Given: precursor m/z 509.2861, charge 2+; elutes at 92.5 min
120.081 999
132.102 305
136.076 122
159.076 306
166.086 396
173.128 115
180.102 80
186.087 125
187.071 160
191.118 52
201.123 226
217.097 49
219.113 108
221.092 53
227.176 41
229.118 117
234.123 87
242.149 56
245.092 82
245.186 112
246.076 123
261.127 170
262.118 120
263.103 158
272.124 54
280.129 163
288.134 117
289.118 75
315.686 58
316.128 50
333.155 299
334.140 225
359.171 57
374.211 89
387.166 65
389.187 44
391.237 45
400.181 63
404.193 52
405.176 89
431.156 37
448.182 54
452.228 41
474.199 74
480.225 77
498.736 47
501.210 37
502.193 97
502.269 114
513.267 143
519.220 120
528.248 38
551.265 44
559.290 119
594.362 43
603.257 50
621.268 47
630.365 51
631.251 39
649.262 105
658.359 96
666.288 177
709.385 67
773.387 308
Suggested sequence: LM[+15.9949]LQGVDLL
ID confidence: 99%
Mods: oxidation on M2
Elemental formula: C45H80N10O14S
Error: +0.0 ppm
Matched intensity: 20%
Bond coverage: 7 of 8
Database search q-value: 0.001
Taxon: Homo sapiens
Observed mass: 1016.558 Da
Stretches of unproven order: L1-M2
Fragment assignments: 132.102 [y1]; 245.186 [y2]; 261.127 [b2]; 374.211 [b3]; 502.269 [b4]; 559.290 [b5]; 658.359 [b6]; 773.387 [b7]; 227.176 [y2-H2O]; 594.362 [b6-CH4SO]; 709.385 [b7-CH4SO]; 630.365 [a6]

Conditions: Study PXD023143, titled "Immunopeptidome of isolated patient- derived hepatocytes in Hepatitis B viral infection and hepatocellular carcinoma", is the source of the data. Sampled organism(s): Homo sapiens. Conditions of this sample: extract: HLA-I bound peptides (immunoprecipitation). Digestion enzyme: none used. The fragmentation method was HCD, and the measurements were made on Orbitrap Fusion Lumos.